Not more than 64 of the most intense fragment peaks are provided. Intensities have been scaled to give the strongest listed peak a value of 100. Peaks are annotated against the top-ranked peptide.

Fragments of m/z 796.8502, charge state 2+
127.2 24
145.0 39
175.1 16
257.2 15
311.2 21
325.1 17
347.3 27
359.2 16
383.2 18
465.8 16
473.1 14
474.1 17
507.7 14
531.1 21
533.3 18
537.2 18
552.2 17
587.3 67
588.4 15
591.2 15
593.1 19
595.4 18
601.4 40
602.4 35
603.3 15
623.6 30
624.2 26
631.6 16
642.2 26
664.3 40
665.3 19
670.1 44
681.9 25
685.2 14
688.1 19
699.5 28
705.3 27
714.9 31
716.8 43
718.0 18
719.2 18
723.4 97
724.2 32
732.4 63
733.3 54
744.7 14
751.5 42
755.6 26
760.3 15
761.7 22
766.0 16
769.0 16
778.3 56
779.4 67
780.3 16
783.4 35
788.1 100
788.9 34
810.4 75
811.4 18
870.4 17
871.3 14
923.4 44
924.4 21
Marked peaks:
mz,ion
723.4,y5
810.4,y6 +S
923.4,y7 +L
531.1,y8++ +H
716.8,y12++
347.3,b3 +C(cam)GE
533.3,b5 +EG
670.1,b6 +H
783.4,b7 +L
870.4,b8 +S
705.3,y5-H2O
788.1,precursor-H2O++
724.2,y5 13C
811.4,y6 13C
924.4,y7 13C
Sequence: C(cam)GEEGHLSPYC(cam)RK 99%
PTMs: carbamidomethylation on C1 and carbamidomethylation on C11
Precursor mass error: -0.8 ppm
Explained intensity: 33%
Bond coverage: 6 of 12
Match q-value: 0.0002
Source protein: Zinc finger CCHC domain-containing protein 3 (Zcchc3, Q8BPK2)
Species: Mus musculus
Precursor neutral mass: 1591.686 Da

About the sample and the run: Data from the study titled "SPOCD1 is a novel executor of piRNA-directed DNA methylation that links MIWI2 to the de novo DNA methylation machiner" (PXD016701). The biological material was derived from Mus musculus. The sample: material: foetal testis; time: embryonic day 16.5; genotype: wild type; treatment: benzonase; extract: anti-HA immunoprecipitation. The proteins were cleaved with trypsin. Spectra from Orbitrap Fusion Lumos, fragmentation method HCD. Fragments were measured at unit resolution, so match them within 0.5 m/z.